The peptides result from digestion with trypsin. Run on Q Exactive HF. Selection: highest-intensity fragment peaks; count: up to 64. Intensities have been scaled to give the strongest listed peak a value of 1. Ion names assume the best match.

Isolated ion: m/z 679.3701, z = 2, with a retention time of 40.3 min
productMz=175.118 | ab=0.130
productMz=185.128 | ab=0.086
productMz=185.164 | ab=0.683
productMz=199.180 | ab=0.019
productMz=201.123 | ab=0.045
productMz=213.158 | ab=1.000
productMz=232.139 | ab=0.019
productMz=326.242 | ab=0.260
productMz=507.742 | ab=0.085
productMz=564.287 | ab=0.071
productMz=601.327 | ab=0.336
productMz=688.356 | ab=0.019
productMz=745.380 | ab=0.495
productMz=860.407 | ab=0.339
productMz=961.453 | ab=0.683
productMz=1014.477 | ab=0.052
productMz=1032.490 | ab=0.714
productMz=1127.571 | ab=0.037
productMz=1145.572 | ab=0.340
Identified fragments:
| m/z | ion |
|---|---|
| 213.158 | b2 |
| 1032.490 | y10 |
| 961.453 | y9 |
| 185.164 | a2 |
| 745.380 | y7 |
| 1145.572 | y11 |
| 860.407 | y8 |
| 601.327 | y5 |
| 326.242 | b3 |
| 175.118 | y1 |
| 185.128 | int IA |
| 507.742 | y10-H2O++ |
| 564.287 | y11-H2O++ |
| 1014.477 | y10-H2O |
| 201.123 | int LS |
| 1127.571 | y11-H2O |
| 688.356 | y6 |
Interpretation: VLIATDGSPLSER
Confidence: firm
Modifications: none; Chemical formula: C58H100N16O21; Error: +0.6 ppm; Intensity explained: 99%; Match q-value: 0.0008; Residues whose order the peaks leave open: V1-L2, P9-E12